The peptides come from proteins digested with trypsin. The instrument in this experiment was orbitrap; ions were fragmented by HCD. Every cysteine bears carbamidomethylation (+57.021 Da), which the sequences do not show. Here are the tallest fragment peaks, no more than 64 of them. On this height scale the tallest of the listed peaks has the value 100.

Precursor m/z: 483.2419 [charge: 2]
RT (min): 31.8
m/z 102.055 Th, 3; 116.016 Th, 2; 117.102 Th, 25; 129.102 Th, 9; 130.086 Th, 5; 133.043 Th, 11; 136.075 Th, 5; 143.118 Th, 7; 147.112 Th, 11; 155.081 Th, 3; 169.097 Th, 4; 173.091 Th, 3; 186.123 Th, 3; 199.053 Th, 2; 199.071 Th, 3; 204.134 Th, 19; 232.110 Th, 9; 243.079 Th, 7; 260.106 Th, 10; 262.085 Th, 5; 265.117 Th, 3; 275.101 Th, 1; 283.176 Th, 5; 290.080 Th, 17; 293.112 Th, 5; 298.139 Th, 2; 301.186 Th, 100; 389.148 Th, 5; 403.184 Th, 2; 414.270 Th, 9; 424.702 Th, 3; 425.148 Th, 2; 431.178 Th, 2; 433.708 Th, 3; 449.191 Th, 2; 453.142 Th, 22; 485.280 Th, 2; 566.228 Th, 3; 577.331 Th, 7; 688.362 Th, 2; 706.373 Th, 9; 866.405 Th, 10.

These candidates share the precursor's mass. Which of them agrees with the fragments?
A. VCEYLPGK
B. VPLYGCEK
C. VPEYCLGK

A
Match counts for b and y ions: 10 for A, 3 for B and 4 for C.

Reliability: confident, 99%
Annotated peaks: imm(E) at 102.055; y1-18 at 129.102; y1-17 at 130.086; imm(C(cam)) at 133.043; imm(Y) at 136.075; y1 at 147.112; int(PG) at 155.081; y2-18 at 186.123; y2 at 204.134; a2 at 232.110; b2 at 260.106; int(CE-28) at 262.085; int(EY-28) at 265.117; int(EY-18) at 275.101; y3-18 at 283.176; int(CE) at 290.080; int(EY) at 293.112; y3 at 301.186; b3 at 389.148; y4 at 414.270; y7-18(2+) at 424.702; y7(2+) at 433.708; int(CEY) at 453.142; int(CEYL) at 566.228; y5 at 577.331; y6-18 at 688.362; y6 at 706.373; y7 at 866.405